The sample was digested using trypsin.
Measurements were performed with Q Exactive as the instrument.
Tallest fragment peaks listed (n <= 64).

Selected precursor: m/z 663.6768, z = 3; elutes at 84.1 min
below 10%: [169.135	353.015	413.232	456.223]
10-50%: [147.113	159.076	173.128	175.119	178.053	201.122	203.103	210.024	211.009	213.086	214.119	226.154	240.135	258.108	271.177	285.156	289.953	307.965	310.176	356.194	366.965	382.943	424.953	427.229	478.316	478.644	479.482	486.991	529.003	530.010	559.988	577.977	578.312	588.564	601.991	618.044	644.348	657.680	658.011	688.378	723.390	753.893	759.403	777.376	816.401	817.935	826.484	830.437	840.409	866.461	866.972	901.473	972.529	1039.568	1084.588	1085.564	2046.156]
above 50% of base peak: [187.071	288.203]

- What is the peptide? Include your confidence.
  DAAPKMYKEEGLKAFYK (very high, 99%)

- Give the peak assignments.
  y1	147.113
y2	310.176
y7	826.484
y12++	753.893
y13++	817.935
y14++	866.461
y14+++	577.977
b2	187.071
b3	258.108
a2	159.076
p-H2O+++	657.680
p-NH3+++	658.011
internal AAP	240.135
y14+++ M+1	578.312